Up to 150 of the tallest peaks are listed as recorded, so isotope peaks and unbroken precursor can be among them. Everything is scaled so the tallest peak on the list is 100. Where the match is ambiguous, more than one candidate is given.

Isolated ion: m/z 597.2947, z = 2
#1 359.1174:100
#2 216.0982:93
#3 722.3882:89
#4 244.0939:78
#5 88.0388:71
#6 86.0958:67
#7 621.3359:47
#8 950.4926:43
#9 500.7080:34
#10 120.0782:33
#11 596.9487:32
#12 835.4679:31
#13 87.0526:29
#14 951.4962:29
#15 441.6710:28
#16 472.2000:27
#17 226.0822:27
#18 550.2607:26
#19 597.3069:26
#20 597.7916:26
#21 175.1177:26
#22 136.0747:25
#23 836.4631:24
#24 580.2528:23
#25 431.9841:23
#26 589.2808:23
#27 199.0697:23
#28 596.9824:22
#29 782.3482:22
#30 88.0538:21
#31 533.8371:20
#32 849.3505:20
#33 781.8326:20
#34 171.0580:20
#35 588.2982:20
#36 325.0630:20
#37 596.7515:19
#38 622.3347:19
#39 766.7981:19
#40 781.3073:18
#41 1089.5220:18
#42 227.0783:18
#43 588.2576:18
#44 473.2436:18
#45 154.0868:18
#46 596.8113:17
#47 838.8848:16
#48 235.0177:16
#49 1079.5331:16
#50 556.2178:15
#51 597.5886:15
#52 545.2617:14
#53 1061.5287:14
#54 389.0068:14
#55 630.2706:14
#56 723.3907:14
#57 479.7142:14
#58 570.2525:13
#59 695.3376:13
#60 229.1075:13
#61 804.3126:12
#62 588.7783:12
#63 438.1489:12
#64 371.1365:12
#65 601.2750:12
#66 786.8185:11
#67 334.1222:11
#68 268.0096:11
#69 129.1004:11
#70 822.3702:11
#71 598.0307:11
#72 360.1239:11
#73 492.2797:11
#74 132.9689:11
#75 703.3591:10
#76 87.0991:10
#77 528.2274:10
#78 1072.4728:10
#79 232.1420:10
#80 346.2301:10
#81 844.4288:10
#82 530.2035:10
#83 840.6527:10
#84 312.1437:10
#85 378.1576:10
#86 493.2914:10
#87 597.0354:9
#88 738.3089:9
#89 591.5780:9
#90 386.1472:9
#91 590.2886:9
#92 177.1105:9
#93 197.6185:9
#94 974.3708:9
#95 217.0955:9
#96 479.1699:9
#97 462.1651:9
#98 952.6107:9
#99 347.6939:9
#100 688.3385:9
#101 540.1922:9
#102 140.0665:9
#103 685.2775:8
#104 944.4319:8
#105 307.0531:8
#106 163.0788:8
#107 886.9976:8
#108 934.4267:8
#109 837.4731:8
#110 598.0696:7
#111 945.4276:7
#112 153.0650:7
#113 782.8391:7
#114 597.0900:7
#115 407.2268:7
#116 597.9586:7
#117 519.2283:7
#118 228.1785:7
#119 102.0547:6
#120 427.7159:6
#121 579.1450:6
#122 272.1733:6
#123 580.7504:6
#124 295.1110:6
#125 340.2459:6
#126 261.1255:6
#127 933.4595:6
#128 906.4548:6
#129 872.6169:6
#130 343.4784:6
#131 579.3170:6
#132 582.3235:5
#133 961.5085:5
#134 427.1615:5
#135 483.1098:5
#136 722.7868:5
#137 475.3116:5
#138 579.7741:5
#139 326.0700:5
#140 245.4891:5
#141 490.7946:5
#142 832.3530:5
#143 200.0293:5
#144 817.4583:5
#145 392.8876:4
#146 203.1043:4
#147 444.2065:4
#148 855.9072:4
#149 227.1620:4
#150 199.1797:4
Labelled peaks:
175.1177  y1
232.1420  y2
621.3359  y5
722.3882  y6
835.4679  y7
950.4926  y8
1079.5331  y9
244.0939  b2
359.1174  b3
472.2000  b4
849.3505  b7
817.4583  y7-H2O
933.4595  y8-NH3
1061.5287  y9-H2O
226.0822  b2-H2O
556.2178  b5-NH3
685.2775  b6-NH3
944.4319  b8-H2O
216.0982  a2
444.2065  a4
588.2982  parent-H2O^2
588.7783  parent-NH3^2
86.0958  imm(L/I)
88.0388  imm(D)
102.0547  imm(E)
120.0782  imm(F)
87.0991  imm(L/I) M+1
360.1239  b3 M+1
622.3347  y5 M+1
723.3907  y6 M+1
945.4276  b8-H2O M+1
951.4962  y8 M+1
Putative peptide: NEDLTEFLGR, near certain
PTMs: none; Calculated mass: 1192.5724 Da; Mass error: +2.0 ppm; Matched intensity: 41%; Bonds covered: 8 of 9; Protein match: Glycine dehydrogenase (gcvP1, I3R783); Precursor neutral mass: 1192.575 Da; Residues whose order the peaks leave open: E6-F7

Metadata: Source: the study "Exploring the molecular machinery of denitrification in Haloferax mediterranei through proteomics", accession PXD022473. The sample under study is from Haloferax mediterranei ATCC 33500. Sample conditions: strain: R-4 (ATCC 33500); material: membrane fraction (detergent micelles); genotype: wild type; treatment: anaerobic with 50 mM nitrate (denitrifying); time: 6 days anaerobic incubation; medium: 20% salt water with 0.5% yeast extract; extract: Triton X-100 solubilised membrane proteins; method: reversed-phase peptide LC, positive ESI QTOF, Auto MS/MS. The protein sample was treated with trypsin for digestion. How were the ions fragmented? By CID.